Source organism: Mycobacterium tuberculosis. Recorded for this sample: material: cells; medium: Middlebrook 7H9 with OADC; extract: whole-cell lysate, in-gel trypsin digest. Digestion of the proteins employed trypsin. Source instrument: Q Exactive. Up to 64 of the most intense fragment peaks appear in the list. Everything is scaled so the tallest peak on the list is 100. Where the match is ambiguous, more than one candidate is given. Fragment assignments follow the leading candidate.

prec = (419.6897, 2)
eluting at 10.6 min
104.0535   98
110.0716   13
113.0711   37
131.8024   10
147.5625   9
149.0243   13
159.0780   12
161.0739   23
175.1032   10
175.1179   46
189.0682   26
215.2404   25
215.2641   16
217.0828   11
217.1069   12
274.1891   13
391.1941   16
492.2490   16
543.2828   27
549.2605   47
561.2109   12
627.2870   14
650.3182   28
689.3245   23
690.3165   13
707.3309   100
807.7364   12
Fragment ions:
104.0535 imm M
159.0780 internal GT
161.0739 a2
175.1179 y1
189.0682 b2
217.0828 internal SE
391.1941 y3
492.2490 y4
549.2605 y5
650.3182 y6
689.3245 y7-H2O
690.3165 y7-NH3
707.3309 y7
Putative IDs:
1. MGTGTSER [0.99]
Modified residues: none | Chemical formula: C31H55N11O14S | Calculated mass: 837.3651 Da | Precursor mass error: -0.3 ppm | Protein: Mycocerosate synthase (mas, A0ABD4Q2W2) | Species: Mycobacterium tuberculosis | Observed mass: 837.365 Da | Stretches of unproven order: S6-E7